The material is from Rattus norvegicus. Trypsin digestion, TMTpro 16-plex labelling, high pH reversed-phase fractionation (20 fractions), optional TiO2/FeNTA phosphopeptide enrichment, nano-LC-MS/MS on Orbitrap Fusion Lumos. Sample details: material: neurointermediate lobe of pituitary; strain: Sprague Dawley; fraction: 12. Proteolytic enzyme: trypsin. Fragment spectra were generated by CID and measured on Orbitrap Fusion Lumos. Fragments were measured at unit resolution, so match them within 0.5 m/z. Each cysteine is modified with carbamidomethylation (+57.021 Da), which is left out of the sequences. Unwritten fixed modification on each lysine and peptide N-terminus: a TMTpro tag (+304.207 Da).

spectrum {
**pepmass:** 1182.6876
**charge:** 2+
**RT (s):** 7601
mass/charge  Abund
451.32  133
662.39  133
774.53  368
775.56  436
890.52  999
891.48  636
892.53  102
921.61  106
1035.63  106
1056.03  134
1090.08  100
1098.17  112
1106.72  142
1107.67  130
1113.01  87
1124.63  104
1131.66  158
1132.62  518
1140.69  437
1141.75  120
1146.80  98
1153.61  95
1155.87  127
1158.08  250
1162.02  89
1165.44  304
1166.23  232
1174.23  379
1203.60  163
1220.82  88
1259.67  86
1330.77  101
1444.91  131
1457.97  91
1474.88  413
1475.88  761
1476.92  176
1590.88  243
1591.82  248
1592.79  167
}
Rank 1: VEELDPSALANFPLLK
Estimated probability: 99%
Formula: C97[13C]14H180N20[15N]4O31
Precursor mass error: +0.4 ppm
Cleavages seen: 8 of 15
Protein match: Glutathione S-transferase alpha-3 (Gsta3, P04904)
Taxon: Rattus norvegicus
Peptide ends: one end was not made by the enzyme
Labelled peaks:
451.32,y1+
774.53,y4+
921.61,y5+
1035.63,y6+
1106.72,y7+
1474.88,y11+
662.39,b3+
775.56,b4+
890.52,b5+
1590.88,b12+
1457.97,y11-NH3+
891.48,b5+ iso1
1591.82,b12+ iso1